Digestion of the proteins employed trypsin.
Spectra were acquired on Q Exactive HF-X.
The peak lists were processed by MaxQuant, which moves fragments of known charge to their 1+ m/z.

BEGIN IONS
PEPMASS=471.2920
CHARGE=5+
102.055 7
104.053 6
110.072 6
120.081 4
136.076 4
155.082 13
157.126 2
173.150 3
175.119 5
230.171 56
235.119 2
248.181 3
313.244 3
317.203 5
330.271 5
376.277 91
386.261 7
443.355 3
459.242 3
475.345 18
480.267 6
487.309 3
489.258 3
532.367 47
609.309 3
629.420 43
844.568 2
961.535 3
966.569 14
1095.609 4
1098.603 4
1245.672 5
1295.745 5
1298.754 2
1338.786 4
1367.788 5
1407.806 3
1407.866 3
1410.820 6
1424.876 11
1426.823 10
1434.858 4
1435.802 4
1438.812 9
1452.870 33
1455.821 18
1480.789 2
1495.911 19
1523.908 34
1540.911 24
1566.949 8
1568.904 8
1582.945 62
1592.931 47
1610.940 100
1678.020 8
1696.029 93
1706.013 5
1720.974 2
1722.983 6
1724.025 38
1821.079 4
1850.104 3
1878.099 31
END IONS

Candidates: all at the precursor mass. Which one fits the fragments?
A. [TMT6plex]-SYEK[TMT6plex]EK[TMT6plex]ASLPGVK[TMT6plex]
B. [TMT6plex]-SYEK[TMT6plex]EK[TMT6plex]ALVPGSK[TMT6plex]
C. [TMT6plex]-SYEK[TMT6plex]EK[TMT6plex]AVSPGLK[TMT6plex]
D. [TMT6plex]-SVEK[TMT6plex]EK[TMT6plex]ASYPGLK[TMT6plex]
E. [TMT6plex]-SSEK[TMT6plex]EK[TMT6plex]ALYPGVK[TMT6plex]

A. b and y ions that find a matching peak: 15 for A, 9 for B, 9 for C, 3 for D and 8 for E.

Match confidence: near certain, 99%
Annotated peaks: 376.277 y1, 475.345 y2, 532.367 y3, 629.420 y4, 317.203 b1, 480.267 b2, 609.309 b3, 966.569 b4, 1095.609 b5, 1452.870 b6, 1523.908 b7, 1610.940 b8, 1724.025 b9, 1821.079 b10, 1878.099 b11, 1434.858 b6-H2O, 1592.931 b8-H2O, 1706.013 b9-H2O, 1424.876 a6, 1495.911 a7, 1582.945 a8, 1696.029 a9, 1850.104 a11, 155.082 internal PG, 487.309 internal EK[TMT6plex], 844.568 internal K[TMT6plex]EK[TMT6plex], 102.055 immonium E, 136.076 immonium Y, 230.171 intact tag